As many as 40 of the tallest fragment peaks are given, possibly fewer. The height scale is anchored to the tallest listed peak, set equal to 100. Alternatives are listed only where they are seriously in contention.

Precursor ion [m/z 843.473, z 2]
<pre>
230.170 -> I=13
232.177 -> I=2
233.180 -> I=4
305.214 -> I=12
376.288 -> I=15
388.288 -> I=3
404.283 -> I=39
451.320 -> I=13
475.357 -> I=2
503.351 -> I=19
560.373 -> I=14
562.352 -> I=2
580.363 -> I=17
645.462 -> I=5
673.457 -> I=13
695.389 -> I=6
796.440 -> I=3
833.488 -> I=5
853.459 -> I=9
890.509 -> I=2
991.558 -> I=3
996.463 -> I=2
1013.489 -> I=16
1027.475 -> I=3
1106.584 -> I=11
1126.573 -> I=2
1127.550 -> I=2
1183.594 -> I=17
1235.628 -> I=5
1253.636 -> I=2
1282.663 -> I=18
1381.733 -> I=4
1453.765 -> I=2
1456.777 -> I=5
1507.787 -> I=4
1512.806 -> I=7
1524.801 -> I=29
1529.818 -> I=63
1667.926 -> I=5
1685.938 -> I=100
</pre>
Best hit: (+304.21)-VVGIC(+57.02)GTDEK(+304.21) (99%)
Modified residues: a TMTpro tag on the N-terminus, carbamidomethylation on C5 and a TMTpro tag on K10
Chemical formula: C60[13C]14H126N14[15N]4O23S
Calculated monoisotopic mass: 1684.9315 Da
Matched intensity: 70%
Bonds covered: 9 of 9
Measured neutral mass: 1684.931 Da
Order taken from the database: none
Explained peaks: y1 = 451.320 | y2 = 580.363 | y3 = 695.389 | y4 = 796.440 | y5 = 853.459 | y6 = 1013.489 | y7 = 1126.573 | y8 = 1183.594 | y9 = 1282.663 | b1 = 404.283 | b2 = 503.351 | b3 = 560.373 | b4 = 673.457 | b5 = 833.488 | b6 = 890.509 | b7 = 991.558 | b8 = 1106.584 | b9 = 1235.628 | y2-H2O = 562.352 | y6-NH3 = 996.463 | a1 = 376.288 | a2 = 475.357 | a4 = 645.462 | precursor = 1685.938 | cleaved tag = 305.214

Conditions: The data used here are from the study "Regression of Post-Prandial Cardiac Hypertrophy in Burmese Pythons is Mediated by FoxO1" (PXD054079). The sample material stems from Python bivittatus. Recorded for this sample: material: heart ventricle tissue; mixed: pooled feeding timepoints (TMT multiplex). Enzyme: trypsin. Data acquired on Q Exactive HF-X. Processing: isotope clusters collapsed and converted to charge 1; other peaks left as measured.